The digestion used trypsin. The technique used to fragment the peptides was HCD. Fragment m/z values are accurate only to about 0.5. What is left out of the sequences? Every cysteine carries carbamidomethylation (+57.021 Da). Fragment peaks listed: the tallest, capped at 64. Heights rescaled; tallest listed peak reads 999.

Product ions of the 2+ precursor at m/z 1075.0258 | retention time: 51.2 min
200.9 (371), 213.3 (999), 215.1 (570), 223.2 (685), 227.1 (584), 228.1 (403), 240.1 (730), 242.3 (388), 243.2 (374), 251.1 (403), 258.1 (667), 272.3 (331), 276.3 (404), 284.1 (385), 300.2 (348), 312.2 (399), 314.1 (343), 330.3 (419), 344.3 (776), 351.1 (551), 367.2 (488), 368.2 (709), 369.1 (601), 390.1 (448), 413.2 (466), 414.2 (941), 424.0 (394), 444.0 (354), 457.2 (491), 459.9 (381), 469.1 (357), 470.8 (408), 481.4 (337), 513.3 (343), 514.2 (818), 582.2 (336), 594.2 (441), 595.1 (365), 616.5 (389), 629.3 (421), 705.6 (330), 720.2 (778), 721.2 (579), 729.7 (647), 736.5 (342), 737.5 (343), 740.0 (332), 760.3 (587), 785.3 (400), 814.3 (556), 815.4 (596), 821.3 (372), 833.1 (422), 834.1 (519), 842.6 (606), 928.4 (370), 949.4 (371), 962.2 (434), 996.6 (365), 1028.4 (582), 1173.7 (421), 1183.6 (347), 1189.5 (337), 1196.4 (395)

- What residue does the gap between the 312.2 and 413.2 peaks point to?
  Between the peaks lies a gap of 101.0, matching threonine (T), for which the residue mass is 101.0.

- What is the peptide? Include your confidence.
  VLVTAHDAFAYFGNEYGFK
Certainty: secure
Close rivals: n/a

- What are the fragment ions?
  y4 = 514.2; y7 = 814.3; y3 = 351.1; b4 = 413.2; b3 = 312.2; a3 = 284.1; b7 = 736.5

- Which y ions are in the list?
  y3, y4 and y7.

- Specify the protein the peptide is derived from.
  Manganese-binding lipoprotein MntA (mntA, O34385), residues 193 to 211.